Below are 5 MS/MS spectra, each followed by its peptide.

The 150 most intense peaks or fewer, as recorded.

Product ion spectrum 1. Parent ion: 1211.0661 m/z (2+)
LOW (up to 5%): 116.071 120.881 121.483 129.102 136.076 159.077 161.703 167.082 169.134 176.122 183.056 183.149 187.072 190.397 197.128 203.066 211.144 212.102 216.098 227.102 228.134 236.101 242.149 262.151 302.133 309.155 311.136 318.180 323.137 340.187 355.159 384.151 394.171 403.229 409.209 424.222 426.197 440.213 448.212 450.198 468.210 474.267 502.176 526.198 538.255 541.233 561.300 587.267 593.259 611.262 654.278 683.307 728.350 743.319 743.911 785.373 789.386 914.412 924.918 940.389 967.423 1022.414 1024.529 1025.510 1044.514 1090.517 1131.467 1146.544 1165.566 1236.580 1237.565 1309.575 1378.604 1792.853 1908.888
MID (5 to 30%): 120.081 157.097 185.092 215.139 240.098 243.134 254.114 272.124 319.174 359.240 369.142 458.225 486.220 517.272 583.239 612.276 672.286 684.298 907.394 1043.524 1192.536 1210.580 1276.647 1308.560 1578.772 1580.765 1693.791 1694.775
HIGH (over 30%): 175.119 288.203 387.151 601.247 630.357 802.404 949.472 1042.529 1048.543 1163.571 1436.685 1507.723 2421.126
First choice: ELPSSDVDAAC[+57.0215]IDVFGDLNDLR
Match confidence: 0.99
Not ruled out: nothing close
Peak labels:
120.081	F immonium
157.097	PS-CO internal
159.077	DA-CO internal
167.082	PS-H2O internal
175.119	y1
176.122	y1 isotope
183.149	LP-CO internal
185.092	PS internal
187.072	DA internal
203.066	SD internal
211.144	LP internal
215.139	a2
228.134	LN internal
243.134	b2
254.114	PSS-H2O internal
272.124	PSS internal
288.203	y2
302.133	SDV internal
340.187	b3
387.151	PSSD internal
403.229	y3
409.209	b4-H2O
486.220	PSSDV internal
517.272	y4
601.247	PSSDVD internal
611.262	b6-H2O
630.357	y5
728.350	b7
785.373	y7-NH3
802.404	y7
914.412	b9
949.472	y8
1048.543	y9
1146.544	y21(2+)
1163.571	y10
1276.647	y11
1436.685	y12
1507.723	y13
1578.772	y14
1693.791	y15
1792.853	y16
2421.126	parent

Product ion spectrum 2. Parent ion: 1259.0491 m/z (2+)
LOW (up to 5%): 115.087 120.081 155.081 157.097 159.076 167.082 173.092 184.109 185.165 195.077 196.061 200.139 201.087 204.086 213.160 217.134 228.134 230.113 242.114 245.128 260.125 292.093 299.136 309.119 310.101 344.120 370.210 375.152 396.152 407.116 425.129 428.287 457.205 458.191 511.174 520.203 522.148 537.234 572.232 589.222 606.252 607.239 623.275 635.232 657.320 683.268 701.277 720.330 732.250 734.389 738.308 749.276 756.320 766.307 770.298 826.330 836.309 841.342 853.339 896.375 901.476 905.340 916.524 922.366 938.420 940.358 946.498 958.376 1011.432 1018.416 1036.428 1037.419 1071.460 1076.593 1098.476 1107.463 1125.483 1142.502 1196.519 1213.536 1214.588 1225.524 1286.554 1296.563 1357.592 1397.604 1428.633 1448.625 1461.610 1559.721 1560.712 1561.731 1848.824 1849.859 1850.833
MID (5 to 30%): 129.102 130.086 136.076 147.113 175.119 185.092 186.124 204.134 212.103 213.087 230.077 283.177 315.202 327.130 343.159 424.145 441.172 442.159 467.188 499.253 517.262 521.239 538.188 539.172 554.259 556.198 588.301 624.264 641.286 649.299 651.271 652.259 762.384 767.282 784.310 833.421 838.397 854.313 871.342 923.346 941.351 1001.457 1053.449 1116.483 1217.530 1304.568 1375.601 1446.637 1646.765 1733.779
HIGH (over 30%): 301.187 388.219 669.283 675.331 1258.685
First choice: DPNDNLDSSLAASTDYYSAESPGK
Match confidence: 0.99
Not ruled out: nothing close
Peak labels:
129.102	y1-H2O
130.086	y1-NH3
136.076	Y immonium
147.113	y1
155.081	PG internal
159.076	AS internal
173.092	AE-CO internal
184.109	PN-CO internal
185.092	a2
186.124	y2-H2O
195.077	b2-H2O
200.139	NL-CO internal
201.087	AE internal
204.134	y2
212.103	PN internal
213.087	b2
228.134	NL internal
230.077	ND internal
230.113	AAS internal
242.114	SPG internal
260.125	AST internal
283.177	y3-H2O
299.136	a3
301.187	y3
309.119	b3-H2O
310.101	b3-NH3
327.130	b3
343.159	DNL internal
344.120	NDN internal
370.210	y4-H2O
375.152	ASTD internal
388.219	y4
424.145	b4-H2O
425.129	b4-NH3
441.172	PNDN internal
442.159	b4
457.205	NDNL internal
458.191	DNLD internal
499.253	y5-H2O
517.262	y5
538.188	b5-H2O
539.172	b5-NH3
554.259	PNDNL internal
556.198	b5
588.301	y6
641.286	a6
651.271	b6-H2O
652.259	b6-NH3
657.320	y7-H2O
669.283	b6
675.331	y7
756.320	a7
766.307	b7-H2O
767.282	b7-NH3
784.310	b7
838.397	y8
853.339	b8-H2O
854.313	b8-NH3
871.342	b8
940.358	b9-H2O
941.351	b9-NH3
958.376	b9
1001.457	y9
1053.449	b10-H2O
1071.460	b10
1098.476	y10-H2O
1116.483	y10
1142.502	b11
1213.536	b12
1217.530	y11
1286.554	y12-H2O
1304.568	y12
1357.592	y13-H2O
1375.601	y13
1428.633	y14-H2O
1446.637	y14
1559.721	y15
1560.712	y15 isotope
1646.765	y16
1733.779	y17
1848.824	y18

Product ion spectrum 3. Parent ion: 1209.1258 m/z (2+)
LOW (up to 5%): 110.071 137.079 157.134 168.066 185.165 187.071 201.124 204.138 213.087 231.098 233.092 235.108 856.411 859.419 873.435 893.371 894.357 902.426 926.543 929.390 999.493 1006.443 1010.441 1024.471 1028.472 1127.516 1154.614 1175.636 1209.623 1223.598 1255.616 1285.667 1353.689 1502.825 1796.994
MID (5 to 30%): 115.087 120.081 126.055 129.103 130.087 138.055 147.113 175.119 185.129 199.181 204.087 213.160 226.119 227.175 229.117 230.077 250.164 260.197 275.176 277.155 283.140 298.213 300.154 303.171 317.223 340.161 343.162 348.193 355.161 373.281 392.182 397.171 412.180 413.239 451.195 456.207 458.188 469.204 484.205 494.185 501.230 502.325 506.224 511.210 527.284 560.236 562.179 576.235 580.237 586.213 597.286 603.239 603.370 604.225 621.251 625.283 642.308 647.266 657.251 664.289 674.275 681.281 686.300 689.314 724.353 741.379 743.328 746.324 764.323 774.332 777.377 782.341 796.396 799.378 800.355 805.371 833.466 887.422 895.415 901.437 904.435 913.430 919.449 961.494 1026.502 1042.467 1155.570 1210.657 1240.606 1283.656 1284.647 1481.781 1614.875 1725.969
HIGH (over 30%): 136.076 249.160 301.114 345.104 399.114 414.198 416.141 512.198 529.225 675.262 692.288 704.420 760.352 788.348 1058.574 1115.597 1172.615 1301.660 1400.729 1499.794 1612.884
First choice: YLDNDAIIVVEGGPQETTELLK
Match confidence: 0.99
Not ruled out: nothing close
Peak labels:
129.103	y1-H2O
130.087	y1-NH3
136.076	Y immonium
137.079	Y immonium isotope
147.113	y1
157.134	AI-CO internal
185.129	AI internal
185.165	IV-CO internal
187.071	DA internal
199.181	II-CO internal
201.124	LD-CO internal
213.087	ET-H2O internal
213.160	IV internal
226.119	PQ internal
227.175	II internal
229.117	LD internal
230.077	DN internal
231.098	ET internal
249.160	a2
250.164	a2 isotope
260.197	y2
277.155	b2
283.140	GPQ internal
298.213	AII internal
300.154	DAI internal
301.114	NDA internal
340.161	GGPQ internal
343.162	LDN internal
345.104	DND internal
355.161	PQE internal
373.281	y3
392.182	b3
413.239	DAII internal
414.198	NDAI internal
416.141	DNDA internal
456.207	PQET internal
458.188	LDND internal
502.325	y4
506.224	b4
603.239	b5-H2O
603.370	y5
604.225	b5-NH3
621.251	b5
674.275	b6-H2O
675.262	b6-NH3
686.300	PQETTE internal
692.288	b6
704.420	y6
777.377	a7
788.348	b7-NH3
805.371	b7
833.466	y7
901.437	b8-NH3
1058.574	y9
1115.597	y10
1154.614	y11-H2O
1172.615	y11
1283.656	y12-H2O
1301.660	y12
1400.729	y13
1481.781	y14-H2O
1499.794	y14
1612.884	y15
1725.969	y16
1796.994	y17

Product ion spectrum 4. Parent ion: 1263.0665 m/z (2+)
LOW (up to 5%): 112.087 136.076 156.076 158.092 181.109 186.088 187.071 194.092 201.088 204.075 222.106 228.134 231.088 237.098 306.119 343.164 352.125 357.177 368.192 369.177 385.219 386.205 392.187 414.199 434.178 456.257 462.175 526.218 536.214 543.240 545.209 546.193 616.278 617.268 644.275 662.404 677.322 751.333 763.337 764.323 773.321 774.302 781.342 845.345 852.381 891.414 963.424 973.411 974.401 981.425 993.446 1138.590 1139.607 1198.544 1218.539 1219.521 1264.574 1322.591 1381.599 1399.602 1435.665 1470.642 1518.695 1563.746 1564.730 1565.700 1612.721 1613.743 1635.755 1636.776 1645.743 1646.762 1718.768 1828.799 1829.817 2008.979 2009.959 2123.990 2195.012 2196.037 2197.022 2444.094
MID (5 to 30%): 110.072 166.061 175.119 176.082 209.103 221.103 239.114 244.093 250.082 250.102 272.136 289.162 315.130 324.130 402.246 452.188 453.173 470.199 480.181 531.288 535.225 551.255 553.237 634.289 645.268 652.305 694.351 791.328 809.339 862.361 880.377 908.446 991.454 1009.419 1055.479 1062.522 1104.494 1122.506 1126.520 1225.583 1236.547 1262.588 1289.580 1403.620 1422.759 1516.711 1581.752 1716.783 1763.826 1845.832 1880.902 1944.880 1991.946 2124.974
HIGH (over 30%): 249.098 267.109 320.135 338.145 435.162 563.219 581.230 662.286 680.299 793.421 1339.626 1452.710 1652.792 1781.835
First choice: EHADQVEAELNYAM[+15.9949]DVYELNR
Match confidence: 0.99
Not ruled out: nothing close
Peak labels:
110.072	H immonium
112.087	R-NH3 immonium
136.076	Y immonium
158.092	y1-NH3
175.119	y1
181.109	HA-CO internal
187.071	AD internal
201.088	EA internal
209.103	HA internal
228.134	QV internal
239.114	a2
244.093	DQ internal
249.098	b2-H2O
250.102	b2-H2O isotope
267.109	b2
272.136	y2-NH3
289.162	y2
315.130	ADQ internal
320.135	b3-H2O
324.130	HAD internal
338.145	b3
357.177	QVE internal
385.219	y3-NH3
402.246	y3
414.199	ADQV internal
435.162	b4-H2O
452.188	HADQ internal
453.173	b4
531.288	y4
553.237	b10-NH3(2+)
563.219	b5-H2O
581.230	b5
652.305	a6
662.286	b6-H2O
677.322	y5-NH3
680.299	b6
694.351	y5
781.342	a7
791.328	b7-H2O
793.421	y6
809.339	b7
852.381	a8
862.361	b8-H2O
880.377	b8
891.414	y7-NH3
908.446	y7
981.425	a9
1009.419	b9
1055.479	y8
1062.522	y9-CH4SO
1104.494	b10-H2O
1122.506	b10
1126.520	y9
1198.544	y20(2+)
1218.539	b11-H2O
1219.521	b11-NH3
1225.583	y10-CH4SO
1236.547	b11
1289.580	y10
1339.626	y11-CH4SO
1381.599	b12-H2O
1399.602	b12
1403.620	y11
1452.710	y12-CH4SO
1470.642	b13
1516.711	y12
1581.752	y13-CH4SO
1645.743	y13
1652.792	y14-CH4SO
1716.783	y14
1781.835	y15-CH4SO
1845.832	y15
1880.902	y16-CH4SO
1944.880	y16
2123.990	y18-CH4SO
2195.012	y19-CH4SO

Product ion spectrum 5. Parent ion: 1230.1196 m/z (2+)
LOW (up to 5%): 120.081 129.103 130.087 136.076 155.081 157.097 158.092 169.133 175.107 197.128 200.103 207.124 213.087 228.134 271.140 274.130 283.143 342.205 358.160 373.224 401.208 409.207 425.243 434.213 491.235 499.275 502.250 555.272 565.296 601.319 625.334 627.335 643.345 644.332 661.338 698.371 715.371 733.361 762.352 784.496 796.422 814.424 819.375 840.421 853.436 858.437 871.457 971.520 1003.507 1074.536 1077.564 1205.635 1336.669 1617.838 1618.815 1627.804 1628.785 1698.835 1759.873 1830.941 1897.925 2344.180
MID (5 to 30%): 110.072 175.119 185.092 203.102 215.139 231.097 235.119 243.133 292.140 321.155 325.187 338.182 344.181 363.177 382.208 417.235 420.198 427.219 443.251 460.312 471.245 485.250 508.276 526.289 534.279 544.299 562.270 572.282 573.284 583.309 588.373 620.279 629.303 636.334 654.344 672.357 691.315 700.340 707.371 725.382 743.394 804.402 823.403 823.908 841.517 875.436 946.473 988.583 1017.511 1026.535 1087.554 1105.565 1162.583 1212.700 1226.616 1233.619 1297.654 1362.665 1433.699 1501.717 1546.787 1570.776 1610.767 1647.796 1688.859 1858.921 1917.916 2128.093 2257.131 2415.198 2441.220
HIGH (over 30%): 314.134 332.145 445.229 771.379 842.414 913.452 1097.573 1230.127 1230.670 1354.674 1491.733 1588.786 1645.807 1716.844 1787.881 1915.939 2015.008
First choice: TTELVGAAAGPHGAEALAAAAGSFYR
Match confidence: 0.99
Not ruled out: nothing close
Peak labels:
110.072	H immonium
120.081	F immonium
129.103	VG-CO internal
136.076	Y immonium
155.081	GP internal
157.097	VG internal
158.092	y1-NH3
175.107	a2
175.119	y1
185.092	b2-H2O
200.103	GAA internal
203.102	b2
207.124	PH-CO internal
213.087	TE-H2O internal
215.139	EL-CO internal
228.134	VGA internal
231.097	TE internal
235.119	PH internal
243.133	EL internal
271.140	GAAA internal
292.140	GPH internal
314.134	b3-H2O
321.155	y2-NH3
332.145	b3
338.182	y2
342.205	ELV internal
344.181	TEL internal
363.177	AGPH internal
417.235	a4
427.219	b4-H2O
443.251	TELV internal
445.229	b4
485.250	y3
526.289	b5-H2O
544.299	b5
572.282	y4
583.309	b6-H2O
601.319	b6
629.303	y5
654.344	b7-H2O
672.357	b7
700.340	y6
725.382	b8-H2O
743.394	b8
771.379	y7
796.422	b9-H2O
814.424	b9
823.403	y17(2+)
823.908	y17(2+) isotope
842.414	y8
853.436	b10-H2O
871.457	b10
913.452	y9
1026.535	y10
1077.564	a12
1087.554	b12-H2O
1097.573	y11
1105.565	b12
1162.583	b13
1226.616	y12
1233.619	b14
1297.654	y13
1336.669	y14-H2O
1354.674	y14
1362.665	b15
1433.699	b16
1491.733	y15
1546.787	b17
1570.776	y16-H2O
1588.786	y16
1627.804	y17-H2O
1628.785	y17-NH3
1645.807	y17
1688.859	b19
1698.835	y18-H2O
1716.844	y18
1787.881	y19
1830.941	b21
1858.921	y20
1897.925	y21-H2O
1915.939	y21
2015.008	y22
2128.093	y23
2257.131	y24

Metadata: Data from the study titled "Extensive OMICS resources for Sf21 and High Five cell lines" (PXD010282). Organisms in this study: Spodoptera frugiperda and Trichoplusia ni. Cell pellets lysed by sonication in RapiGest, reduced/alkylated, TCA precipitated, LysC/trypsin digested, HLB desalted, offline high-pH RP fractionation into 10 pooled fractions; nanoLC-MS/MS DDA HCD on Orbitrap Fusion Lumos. The digesting enzyme was trypsin. Note that fragments of known charge are reported as if singly charged.